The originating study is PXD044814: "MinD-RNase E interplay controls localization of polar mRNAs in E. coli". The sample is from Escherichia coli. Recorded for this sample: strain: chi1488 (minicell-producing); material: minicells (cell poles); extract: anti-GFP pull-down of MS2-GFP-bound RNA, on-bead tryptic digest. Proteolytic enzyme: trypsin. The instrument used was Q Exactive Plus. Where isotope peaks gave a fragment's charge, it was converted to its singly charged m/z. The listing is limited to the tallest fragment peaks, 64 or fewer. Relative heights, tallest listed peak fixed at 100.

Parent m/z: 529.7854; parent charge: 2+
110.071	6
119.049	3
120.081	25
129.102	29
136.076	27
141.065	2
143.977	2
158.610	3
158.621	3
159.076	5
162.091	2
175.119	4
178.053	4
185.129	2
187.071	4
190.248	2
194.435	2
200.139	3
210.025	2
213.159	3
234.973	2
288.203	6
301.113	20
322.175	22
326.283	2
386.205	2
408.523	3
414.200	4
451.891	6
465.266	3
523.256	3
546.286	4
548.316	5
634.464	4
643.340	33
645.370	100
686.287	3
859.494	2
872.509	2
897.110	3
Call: GENLPPLYR
Match probability: 98%
Runners-up: none in contention
Intensity explained: 48%
Bond coverage: 5 of 8
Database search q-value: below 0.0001
Observed mass: 1057.556 Da
Order not shown by the fragments: G1-E2, P6-Y8
Fragment matches:
| m/z | ion |
|---|---|
| 136.076 | immonium Y |
| 159.076 | a2 |
| 175.119 | y1 |
| 187.071 | b2 |
| 301.113 | b3 |
| 386.205 | a4 |
| 414.200 | b4 |
| 548.316 | y4 |
| 645.370 | y5 |
| 872.509 | y7 |